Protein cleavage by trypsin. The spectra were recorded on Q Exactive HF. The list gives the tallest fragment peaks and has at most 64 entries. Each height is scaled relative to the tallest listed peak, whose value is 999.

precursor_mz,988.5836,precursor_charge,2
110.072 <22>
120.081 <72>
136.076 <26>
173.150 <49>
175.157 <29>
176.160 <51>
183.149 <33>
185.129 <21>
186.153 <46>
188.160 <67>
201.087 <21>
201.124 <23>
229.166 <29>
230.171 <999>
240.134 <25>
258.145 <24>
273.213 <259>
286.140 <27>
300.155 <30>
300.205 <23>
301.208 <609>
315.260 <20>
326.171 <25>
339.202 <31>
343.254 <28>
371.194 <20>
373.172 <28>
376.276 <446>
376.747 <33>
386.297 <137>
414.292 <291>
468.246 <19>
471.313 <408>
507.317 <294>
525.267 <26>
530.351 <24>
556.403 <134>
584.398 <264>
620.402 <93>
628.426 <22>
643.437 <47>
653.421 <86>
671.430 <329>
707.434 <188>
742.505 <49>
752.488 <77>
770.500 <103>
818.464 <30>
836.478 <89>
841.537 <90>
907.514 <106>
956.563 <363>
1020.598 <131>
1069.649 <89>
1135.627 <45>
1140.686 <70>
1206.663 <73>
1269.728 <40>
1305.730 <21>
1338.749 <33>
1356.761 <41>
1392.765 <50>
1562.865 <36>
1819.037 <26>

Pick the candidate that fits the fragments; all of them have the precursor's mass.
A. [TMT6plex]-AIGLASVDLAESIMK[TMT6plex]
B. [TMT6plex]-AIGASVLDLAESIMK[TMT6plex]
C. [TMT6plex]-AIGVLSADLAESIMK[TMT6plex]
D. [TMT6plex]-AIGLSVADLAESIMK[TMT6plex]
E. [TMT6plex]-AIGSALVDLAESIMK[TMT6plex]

D
Series b and y, matched ions: 20 for A, 18 for B, 20 for C, 24 for D and 18 for E.

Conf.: very strong
Fragment annotation:
- 376.276: y1 +K[TMT6plex]
- 507.317: y2 +M
- 620.402: y3 +I
- 707.434: y4 +S
- 836.478: y5 +E
- 907.514: y6 +A
- 1020.598: y7 +L
- 1135.627: y8 +D
- 1206.663: y9 +A
- 1305.730: y10 +V
- 1392.765: y11 +S
- 1562.865: y13 +GL
- 301.208: b1 +[TMT6plex]-A
- 414.292: b2 +I
- 471.313: b3 +G
- 584.398: b4 +L
- 671.430: b5 +S
- 770.500: b6 +V
- 841.537: b7 +A
- 956.563: b8 +D
- 1069.649: b9 +L
- 1140.686: b10 +A
- 1269.728: b11 +E
- 1356.761: b12 +S
- 818.464: y5-H2O
- 653.421: b5-H2O
- 752.488: b6-H2O
- 1338.749: b12-H2O
- 273.213: a1
- 386.297: a2
- 556.403: a4
- 643.437: a5
- 742.505: a6
- 185.129: int(LA)
- 201.087: int(AE)
- 201.124: int(LS)
- 240.134: int(GLS-H2O)
- 258.145: int(GLS)
- 286.140: int(VAD)
- 300.155: int(ADL)
- 371.194: int(ADLA)
- 373.172: int(SVAD)
- 230.171: cleaved tag